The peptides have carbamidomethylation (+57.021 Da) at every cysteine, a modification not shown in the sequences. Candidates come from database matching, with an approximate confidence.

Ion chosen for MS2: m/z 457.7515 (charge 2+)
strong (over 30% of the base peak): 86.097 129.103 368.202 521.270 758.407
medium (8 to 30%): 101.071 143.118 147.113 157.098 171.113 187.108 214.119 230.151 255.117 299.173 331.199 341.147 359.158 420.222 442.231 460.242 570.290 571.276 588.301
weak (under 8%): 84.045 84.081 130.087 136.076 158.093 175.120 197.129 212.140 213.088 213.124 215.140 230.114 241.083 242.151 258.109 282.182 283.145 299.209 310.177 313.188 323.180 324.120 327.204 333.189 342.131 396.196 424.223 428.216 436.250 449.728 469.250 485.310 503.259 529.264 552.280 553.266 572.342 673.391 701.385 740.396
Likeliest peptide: [Acetyl]-KGARDLGGV (fairly high, 90%)
Elemental formula: C38H67N13O13
Monoisotopic mass: 913.4981 Da
Precursor error: -10.6 ppm
Neutral mass: 913.488 Da
Stretches of unproven order: G2-A3, D5-V9
Explained peaks:
84.081	Imm-K-NH3
86.097	Imm-L/I
143.118	a1
157.098	y2-H2O
171.113	b1
214.119	y3-H2O
299.173	b3
327.204	y4-H2O
333.189	b6-H2O 2+
442.231	y5-H2O
460.242	y5

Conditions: organism=Borreliella burgdorferi. Recorded for this sample: run type: fraction series; strain: B31-5A4; extract: total proteome, high pH reversed-phase fractionation; fraction: fraction 10.